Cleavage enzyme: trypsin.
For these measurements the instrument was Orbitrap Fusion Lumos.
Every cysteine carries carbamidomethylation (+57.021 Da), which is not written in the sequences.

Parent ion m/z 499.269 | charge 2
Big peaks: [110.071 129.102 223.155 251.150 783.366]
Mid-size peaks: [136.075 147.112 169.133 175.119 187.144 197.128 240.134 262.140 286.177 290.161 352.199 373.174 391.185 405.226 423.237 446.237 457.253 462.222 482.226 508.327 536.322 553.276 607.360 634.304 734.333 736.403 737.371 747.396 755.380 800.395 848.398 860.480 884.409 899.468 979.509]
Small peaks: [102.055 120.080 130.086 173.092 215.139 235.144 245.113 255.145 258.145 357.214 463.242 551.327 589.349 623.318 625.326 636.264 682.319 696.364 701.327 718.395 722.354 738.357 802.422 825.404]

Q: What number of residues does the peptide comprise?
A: 9 residues.

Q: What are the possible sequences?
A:
1. HLTAIAEKD, almost certain

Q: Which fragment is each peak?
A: b2 (251.150), a2 (223.155), immonium H (110.071), y2 (262.140), b5 (536.322), b6 (607.360), b4 (423.237), y7 (747.396), y4 (462.222), y8 (860.480), b7 (736.403), internal-LTA (286.177), b4-H2O (405.226), y3-H2O (373.174), a5 (508.327), y3 (391.185), b3 (352.199), internal-TAIA (357.214), y2-NH3 (245.113), b6-H2O (589.349), immonium E (102.055), b7-H2O (718.395)